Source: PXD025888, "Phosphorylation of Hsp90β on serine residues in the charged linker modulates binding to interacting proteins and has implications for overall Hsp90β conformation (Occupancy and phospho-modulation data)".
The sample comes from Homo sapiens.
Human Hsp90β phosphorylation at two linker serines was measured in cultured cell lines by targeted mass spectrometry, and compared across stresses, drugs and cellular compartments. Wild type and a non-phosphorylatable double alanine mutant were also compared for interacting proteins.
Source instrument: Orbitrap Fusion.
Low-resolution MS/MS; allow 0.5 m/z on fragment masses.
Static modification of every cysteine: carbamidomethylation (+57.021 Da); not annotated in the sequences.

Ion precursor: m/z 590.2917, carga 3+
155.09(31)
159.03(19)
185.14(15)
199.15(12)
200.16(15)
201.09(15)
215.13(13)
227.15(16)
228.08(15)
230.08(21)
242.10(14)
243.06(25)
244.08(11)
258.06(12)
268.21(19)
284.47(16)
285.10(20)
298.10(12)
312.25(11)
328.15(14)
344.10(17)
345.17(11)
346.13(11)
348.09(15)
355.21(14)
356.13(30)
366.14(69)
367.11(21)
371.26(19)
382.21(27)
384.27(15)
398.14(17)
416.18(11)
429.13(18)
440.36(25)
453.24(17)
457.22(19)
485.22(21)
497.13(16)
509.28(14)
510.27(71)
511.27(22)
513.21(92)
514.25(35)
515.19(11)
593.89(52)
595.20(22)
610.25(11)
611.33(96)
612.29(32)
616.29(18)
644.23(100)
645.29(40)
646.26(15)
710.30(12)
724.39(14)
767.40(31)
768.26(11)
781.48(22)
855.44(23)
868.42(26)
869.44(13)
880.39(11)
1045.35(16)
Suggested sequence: DIHFMPCSGLTGANIK[+8.0142]
Confidence: 50%
Could also be: DIHFMPCSGLTGANLK[+8.0142] 50%
Leucine and isoleucine cannot be told apart here.
Explained peaks for the first candidate: 155.09 [y1]; 227.15 [y4(2+)]; 268.21 [y2]; 348.09 [b3-H2O]; 366.14 [b3]; 367.11 [b3 iso1]; 371.26 [b6(2+)]; 382.21 [y3]; 453.24 [y4]; 485.22 [a4]; 510.27 [y5]; 511.27 [y5 iso1]; 513.21 [b4]; 514.25 [b4 iso1]; 611.33 [y6]; 612.29 [y6 iso1]; 616.29 [a5]; 644.23 [b5]; 645.29 [b5 iso1]; 724.39 [y7]; 781.48 [y8]; 868.42 [y9]; 869.44 [y9 iso1]; 1045.35 [b9]